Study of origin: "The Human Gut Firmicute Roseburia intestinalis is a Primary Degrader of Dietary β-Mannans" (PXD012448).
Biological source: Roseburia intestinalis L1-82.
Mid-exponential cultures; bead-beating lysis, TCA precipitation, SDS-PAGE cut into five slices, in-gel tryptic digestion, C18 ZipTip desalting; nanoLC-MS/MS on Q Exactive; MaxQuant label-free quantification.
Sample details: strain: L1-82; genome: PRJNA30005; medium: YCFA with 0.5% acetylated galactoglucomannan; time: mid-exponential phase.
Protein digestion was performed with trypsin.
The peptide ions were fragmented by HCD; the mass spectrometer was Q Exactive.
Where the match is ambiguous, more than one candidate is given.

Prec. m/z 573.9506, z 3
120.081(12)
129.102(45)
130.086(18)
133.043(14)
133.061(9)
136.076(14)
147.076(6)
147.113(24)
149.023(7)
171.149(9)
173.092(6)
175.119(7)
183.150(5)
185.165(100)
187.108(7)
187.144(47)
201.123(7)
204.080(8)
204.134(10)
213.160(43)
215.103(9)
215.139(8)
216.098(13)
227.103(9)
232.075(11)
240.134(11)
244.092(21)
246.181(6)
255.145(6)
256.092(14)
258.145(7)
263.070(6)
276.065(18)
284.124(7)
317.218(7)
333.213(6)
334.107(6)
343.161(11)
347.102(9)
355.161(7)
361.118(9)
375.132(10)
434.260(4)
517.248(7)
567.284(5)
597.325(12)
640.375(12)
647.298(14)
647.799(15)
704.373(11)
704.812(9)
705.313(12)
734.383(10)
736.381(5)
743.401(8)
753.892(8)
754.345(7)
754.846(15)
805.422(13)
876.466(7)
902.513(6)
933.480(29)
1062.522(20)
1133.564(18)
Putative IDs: {"IVVDC(cam)AEGAAHYTSVK": "99%"}
Modifications: carbamidomethylation on C5
Calculated mass: 1718.8298 Da
Share of listed intensity explained: 61%
From protein: Phosphoglucosamine mutase (glmM, C7G9K4)
Location: 177-192
Neutral mass: 1718.830 Da
Order not shown by the fragments: I1-V2, G8-A9
Fragment matches:
* 147.113 = y1
* 246.181 = y2
* 333.213 = y3
* 434.260 = y4
* 597.325 = y5
* 734.383 = y6
* 805.422 = y7
* 933.480 = y9
* 1062.522 = y10
* 1133.564 = y11
* 567.284 = y11++
* 647.298 = y12++
* 704.812 = y13++
* 754.345 = y14++
* 213.160 = b2
* 129.102 = y1-H2O
* 130.086 = y1-NH3
* 185.165 = a2
* 187.108 = int. SV
* 204.080 = int. C(cam)A-CO
* 215.103 = int. VD
* 232.075 = int. C(cam)A
* 276.065 = int. DC(cam)
* 347.102 = int. DC(cam)A
* 361.118 = int. C(cam)AE
* 375.132 = int. VDC(cam)
* 133.043 = imm(C(cam))
* 136.076 = imm(Y)
* 647.799 = y12++ isotope
* 705.313 = y13++ isotope